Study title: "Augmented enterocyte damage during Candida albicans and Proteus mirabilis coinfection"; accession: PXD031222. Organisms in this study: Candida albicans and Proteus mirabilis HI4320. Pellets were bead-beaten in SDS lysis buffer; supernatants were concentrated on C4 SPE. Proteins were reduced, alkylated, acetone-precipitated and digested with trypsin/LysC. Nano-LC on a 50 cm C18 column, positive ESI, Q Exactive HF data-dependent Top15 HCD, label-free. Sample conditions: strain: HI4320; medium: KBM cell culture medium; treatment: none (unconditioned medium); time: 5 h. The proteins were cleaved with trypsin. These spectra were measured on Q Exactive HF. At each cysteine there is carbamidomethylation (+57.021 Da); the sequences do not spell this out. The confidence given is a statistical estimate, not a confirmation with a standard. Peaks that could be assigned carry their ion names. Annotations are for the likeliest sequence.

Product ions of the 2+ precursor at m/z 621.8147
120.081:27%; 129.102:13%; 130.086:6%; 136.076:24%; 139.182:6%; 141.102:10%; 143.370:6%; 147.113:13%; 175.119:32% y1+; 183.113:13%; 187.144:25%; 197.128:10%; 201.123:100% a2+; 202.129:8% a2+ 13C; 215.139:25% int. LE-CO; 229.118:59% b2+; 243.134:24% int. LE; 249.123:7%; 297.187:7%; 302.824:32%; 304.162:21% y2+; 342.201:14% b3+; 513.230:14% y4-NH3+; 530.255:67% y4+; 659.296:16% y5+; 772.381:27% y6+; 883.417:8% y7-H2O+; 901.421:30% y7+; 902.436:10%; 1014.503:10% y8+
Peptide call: DLLELEPEER
Confidence: 99%
Mods: none | Share of listed intensity explained: 68% | Cleavages seen: 7 of 9 | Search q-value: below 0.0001 | From protein: Probable ATP-binding component of cysteine desulfurase (Putative ATP-dependent transporter) (sufC, B4EX49) | Taxon: Proteus mirabilis | Stretches of unproven order: D1-L2, P7-E8